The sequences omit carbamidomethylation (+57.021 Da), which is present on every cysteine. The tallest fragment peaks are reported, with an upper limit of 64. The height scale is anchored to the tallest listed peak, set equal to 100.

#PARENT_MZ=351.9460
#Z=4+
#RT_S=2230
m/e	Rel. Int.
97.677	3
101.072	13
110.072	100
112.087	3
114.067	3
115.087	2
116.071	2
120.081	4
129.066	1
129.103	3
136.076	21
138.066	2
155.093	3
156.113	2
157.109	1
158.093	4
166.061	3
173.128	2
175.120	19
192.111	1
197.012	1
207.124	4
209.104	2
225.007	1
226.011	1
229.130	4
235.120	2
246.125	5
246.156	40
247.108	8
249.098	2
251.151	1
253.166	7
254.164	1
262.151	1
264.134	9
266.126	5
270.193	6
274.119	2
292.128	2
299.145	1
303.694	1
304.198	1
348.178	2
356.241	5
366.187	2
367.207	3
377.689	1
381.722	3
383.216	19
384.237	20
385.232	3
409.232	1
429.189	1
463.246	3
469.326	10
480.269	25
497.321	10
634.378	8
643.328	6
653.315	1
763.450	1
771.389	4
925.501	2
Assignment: LRNLHQYPHAR
Confidence: 0.99
Modifications: none; Formula: C62H97N23O15; Precursor mass error: +1.0 ppm; Share of listed intensity explained: 84%; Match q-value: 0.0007; From protein: Uncharacterized protein (LtaPh_3658400, A0A640L1K6); Location: 42-52; Organism: Leishmania tarentolae; Termini: one end was not made by the enzyme
What each peak is: 101.072: immonium Q; 110.072: immonium H; 112.087: immonium R-NH3; 136.076: immonium Y; 157.109: y(1)-H2O; 158.093: y(1)-NH3; 175.120: y(1); 192.111: y(3)++; 207.124: internal PH-CO; 209.104: internal HA; 229.130: y(2)-NH3; 235.120: internal PH; 246.156: y(2); 251.151: internal LH; 253.166: b(2)-NH3; 264.134: internal QY-CO; 266.126: internal HQ; 270.193: b(2); 292.128: internal QY; 356.241: a(3); 366.187: y(3)-NH3; 367.207: b(3)-NH3; 377.689: y(6)-NH3++; 381.722: b(6)++; 383.216: y(3); 384.237: b(3); 429.189: internal HQY; 469.326: a(4); 480.269: y(4); 497.321: b(4); 634.378: b(5); 643.328: y(5); 771.389: y(6); 925.501: b(7)

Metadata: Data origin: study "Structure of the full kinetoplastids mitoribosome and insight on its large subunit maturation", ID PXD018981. Organisms in this study: Leishmania tarentolae and Trypanosoma cruzi cruzi. Digestion protease: trypsin. Mass spectrometer Q Exactive, fragmentation HCD.